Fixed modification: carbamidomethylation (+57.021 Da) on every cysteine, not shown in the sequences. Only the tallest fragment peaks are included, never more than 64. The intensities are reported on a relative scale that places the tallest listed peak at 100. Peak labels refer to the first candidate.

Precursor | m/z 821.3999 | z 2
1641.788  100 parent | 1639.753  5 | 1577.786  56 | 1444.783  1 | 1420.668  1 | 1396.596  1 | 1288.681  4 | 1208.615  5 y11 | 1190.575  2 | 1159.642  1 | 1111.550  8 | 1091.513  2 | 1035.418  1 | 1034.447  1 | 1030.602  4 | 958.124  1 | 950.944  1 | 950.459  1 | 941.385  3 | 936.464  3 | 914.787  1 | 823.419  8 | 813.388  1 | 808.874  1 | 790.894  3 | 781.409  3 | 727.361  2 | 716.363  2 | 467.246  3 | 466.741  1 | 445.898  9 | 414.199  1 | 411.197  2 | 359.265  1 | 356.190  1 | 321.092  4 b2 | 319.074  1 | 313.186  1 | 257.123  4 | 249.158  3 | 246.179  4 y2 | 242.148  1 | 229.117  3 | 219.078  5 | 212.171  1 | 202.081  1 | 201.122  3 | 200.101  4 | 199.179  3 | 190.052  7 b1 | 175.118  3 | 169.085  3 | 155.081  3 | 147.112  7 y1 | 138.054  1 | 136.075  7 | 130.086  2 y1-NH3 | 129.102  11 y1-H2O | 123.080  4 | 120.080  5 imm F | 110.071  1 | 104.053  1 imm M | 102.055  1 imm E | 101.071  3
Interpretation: (ac)-M(ox)MLSTEGREGFVVK 85%; alternatively anything else 15%
Chemical formula: C70H116N18O23S2 | Monoisotopic mass: 1640.7902 Da | Precursor error: -3.0 ppm | Share of listed intensity explained: 43% | Bonds covered: 5 of 13 | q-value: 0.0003 | Observed mass: 1640.785 Da | Stretches of unproven order: S4-V12

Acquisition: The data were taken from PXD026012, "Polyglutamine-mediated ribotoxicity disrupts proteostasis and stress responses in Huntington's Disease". Organisms in this study: Homo sapiens and Mus musculus. Sample conditions: method: HCD, Orbitrap MS/MS peak list (MaxQuant). Protease for the digest: trypsin. Charge deconvolution was applied to those fragments whose charge was readable.